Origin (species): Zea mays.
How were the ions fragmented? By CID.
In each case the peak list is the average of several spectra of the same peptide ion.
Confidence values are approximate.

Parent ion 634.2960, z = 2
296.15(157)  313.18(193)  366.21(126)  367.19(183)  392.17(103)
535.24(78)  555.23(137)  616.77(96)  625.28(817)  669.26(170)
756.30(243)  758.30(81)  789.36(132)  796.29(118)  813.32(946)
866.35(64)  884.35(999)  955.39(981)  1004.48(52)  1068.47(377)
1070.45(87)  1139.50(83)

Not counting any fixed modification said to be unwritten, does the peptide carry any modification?
Yes. The peptide carries the following: carbamidomethylation on C10.

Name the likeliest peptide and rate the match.
QALAAGSNYC[Carbamidomethyl]GR
Conf.: 0.99
Other possibilities: none

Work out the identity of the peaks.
{"392.17": "y3", "555.23": "y4", "669.26": "y5", "756.30": "y6", "813.32": "y7", "884.35": "y8", "955.39": "y9", "1068.47": "y10", "1139.50": "y11", "313.18": "b3", "796.29": "y7-NH3", "866.35": "y8-H2O", "296.15": "b3-NH3", "366.21": "b4-H2O", "367.19": "b4-NH3", "625.28": "parent-H2O++"}

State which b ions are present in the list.
b3.